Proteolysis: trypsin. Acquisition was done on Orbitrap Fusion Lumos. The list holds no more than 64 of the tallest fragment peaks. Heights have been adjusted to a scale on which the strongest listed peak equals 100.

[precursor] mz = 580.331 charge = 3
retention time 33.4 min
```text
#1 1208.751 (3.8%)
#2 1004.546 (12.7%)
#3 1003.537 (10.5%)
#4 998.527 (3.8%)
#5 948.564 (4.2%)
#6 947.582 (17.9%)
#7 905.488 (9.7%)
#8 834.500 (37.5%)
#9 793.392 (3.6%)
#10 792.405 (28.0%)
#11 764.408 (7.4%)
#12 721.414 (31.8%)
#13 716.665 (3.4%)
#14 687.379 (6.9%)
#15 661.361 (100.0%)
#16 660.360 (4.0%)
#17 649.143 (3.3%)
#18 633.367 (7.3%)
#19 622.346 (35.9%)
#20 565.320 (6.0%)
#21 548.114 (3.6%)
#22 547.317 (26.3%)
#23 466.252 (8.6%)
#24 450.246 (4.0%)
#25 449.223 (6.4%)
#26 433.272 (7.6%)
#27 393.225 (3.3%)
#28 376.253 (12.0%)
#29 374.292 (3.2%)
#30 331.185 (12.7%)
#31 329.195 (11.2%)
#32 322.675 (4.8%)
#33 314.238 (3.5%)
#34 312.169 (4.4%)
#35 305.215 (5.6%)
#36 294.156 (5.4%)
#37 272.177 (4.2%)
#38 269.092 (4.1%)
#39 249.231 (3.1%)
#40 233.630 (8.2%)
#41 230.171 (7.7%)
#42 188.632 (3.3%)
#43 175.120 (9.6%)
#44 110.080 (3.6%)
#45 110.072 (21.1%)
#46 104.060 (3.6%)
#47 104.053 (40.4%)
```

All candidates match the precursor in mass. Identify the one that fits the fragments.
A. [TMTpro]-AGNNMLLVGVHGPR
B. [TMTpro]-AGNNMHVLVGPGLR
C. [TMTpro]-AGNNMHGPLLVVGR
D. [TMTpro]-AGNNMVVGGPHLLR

[TMTpro]-AGNNMLLVGVHGPR, candidate A. Looking at matched b and y ions, we get 16 for A, 7 for B, 7 for C and 7 for D.

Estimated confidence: firm, 99%
Fragment annotation: imm M = 104.053, imm H = 110.072, y1 = 175.120, y4++ = 233.630, y2 = 272.177, int(GVH) = 294.156, whole tag = 305.215, y3-NH3 = 312.169, y3 = 329.195, b1 = 376.253, int(VGVH) = 393.225, b2 = 433.272, y4-NH3 = 449.223, y4 = 466.252, b3 = 547.317, y5 = 565.320, y6 = 622.346, a4 = 633.367, b4 = 661.361, y7 = 721.414, a5 = 764.408, b5 = 792.405, y8 = 834.500, b6 = 905.488, y9 = 947.582